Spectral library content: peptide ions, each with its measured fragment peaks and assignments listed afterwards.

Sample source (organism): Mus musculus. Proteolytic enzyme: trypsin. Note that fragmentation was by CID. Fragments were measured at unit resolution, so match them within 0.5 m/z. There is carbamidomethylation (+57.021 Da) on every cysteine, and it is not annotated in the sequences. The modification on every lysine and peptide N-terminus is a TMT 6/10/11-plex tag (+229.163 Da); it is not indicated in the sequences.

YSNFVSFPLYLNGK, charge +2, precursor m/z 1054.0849
365.19	1	?
376.27	4	y_1+
393.13	6	b_1+
433.33	8	y_2+
480.18	4	b_2+
547.27	13	y_3+
548.25	1	y_3+ 13C
566.22	2	?
594.10	9	b_3+
595.07	2	b_3+ 13C
660.22	14	y_4+
713.16	11	a_4+
741.15	29	b_4+
742.17	3	b_4+ 13C
812.23	5	a_5+
813.17	1	?
822.15	2	?
823.35	18	y_5+
840.23	47	b_5+
841.36	4	b_5+ 13C
883.32	1	?
909.18	11	b_6-H2O+
910.47	2	?
926.70	2	?
927.38	32	b_6+
932.17	1	?
936.44	3	y_6+
945.47	1	?
975.36	3	?
976.06	2	?
976.71	3	?
992.09	1	?
1000.32	2	?
1004.23	3	?
1009.05	2	?
1015.31	1	?
1016.26	6	y_7-NH3+
1017.37	1	y_7-NH3+ 13C
1018.54	3	?
1019.31	1	?
1021.78	7	?
1023.45	2	?
1026.24	2	?
1027.11	4	?
1028.10	10	?
1029.29	3	?
1029.95	2	?
1030.66	2	?
1031.30	2	?
1032.16	4	?
1033.49	100	y_7+
1036.31	13	?
1038.46	3	?
1039.25	6	?
1042.93	3	?
1045.35	59	parent-H2O++
1046.95	3	?
1056.50	29	b_7-H2O+
1074.49	35	b_7+
1099.05	1	?
1139.63	2	?
1171.23	2	b_8+
1180.49	21	y_8+
1181.65	3	y_8+ 13C
1182.81	1	?
1222.90	1	?
1236.84	2	?
1249.47	2	?
1250.58	3	y_9-NH3+
1256.46	1	?
1267.67	58	y_9+
1273.70	2	?
1284.27	9	b_9+
1285.24	4	b_9+ 13C
1349.38	1	?
1366.77	21	y_10+
1419.56	2	a_10+
1447.49	9	b_10+
1448.46	3	b_10+ 13C
1513.63	7	y_11+
1514.67	2	y_11+ 13C
1560.53	10	b_11+
1561.62	3	b_11+ 13C
1627.64	6	y_12+
1628.64	2	y_12+ 13C
1674.57	7	b_12+
1675.49	2	b_12+ 13C
1714.58	11	y_13+ or b_13-NH3+
1715.62	3	?
1731.54	3	b_13+
1732.70	2	b_13+ 13C
1877.63	4	?
1932.68	1	?
1934.52	1	?
1948.61	4	?
1949.62	9	?
1950.58	5	?
1951.57	7	?
1952.59	7	?
1953.65	2	?
Confidence in the match: 99%